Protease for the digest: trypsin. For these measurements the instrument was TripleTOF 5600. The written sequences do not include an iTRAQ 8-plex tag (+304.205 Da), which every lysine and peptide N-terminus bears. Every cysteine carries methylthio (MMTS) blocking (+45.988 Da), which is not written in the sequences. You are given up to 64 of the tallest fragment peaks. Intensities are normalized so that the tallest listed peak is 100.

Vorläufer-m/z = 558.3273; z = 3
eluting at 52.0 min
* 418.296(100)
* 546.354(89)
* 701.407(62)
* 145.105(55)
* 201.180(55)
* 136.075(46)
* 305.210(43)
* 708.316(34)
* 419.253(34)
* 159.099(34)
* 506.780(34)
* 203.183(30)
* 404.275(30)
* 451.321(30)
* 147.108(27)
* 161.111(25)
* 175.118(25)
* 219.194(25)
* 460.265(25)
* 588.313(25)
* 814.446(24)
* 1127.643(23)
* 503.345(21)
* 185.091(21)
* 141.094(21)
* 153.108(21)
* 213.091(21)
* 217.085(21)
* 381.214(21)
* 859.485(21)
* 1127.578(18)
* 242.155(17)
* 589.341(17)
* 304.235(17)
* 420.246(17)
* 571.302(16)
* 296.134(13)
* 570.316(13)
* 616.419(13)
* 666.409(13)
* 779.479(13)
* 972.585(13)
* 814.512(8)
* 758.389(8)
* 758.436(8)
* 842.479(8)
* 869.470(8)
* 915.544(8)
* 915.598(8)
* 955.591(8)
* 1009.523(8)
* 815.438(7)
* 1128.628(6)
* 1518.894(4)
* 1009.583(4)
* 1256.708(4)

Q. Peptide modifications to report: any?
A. No modification to report.

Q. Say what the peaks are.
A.
- 175.118: y1 +R
- 460.265: y3 +VW
- 701.407: y5 +IQ
- 915.544: y7 +TI
- 418.296: b1 +I
- 546.354: b2 +Q
- 758.436: b4 +PD
- 859.485: b5 +T
- 972.585: b6 +I
- 570.316: y4-H2O
- 571.302: y4-NH3
- 506.780: y8-H2O^2
- 305.210: whole tag

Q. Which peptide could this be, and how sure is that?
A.
* IQPDTIIQVWR, probability 99%

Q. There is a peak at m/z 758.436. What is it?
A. The signal at m/z 758.436 is annotated b4: the first 4 residues (IQPD), charge 1+.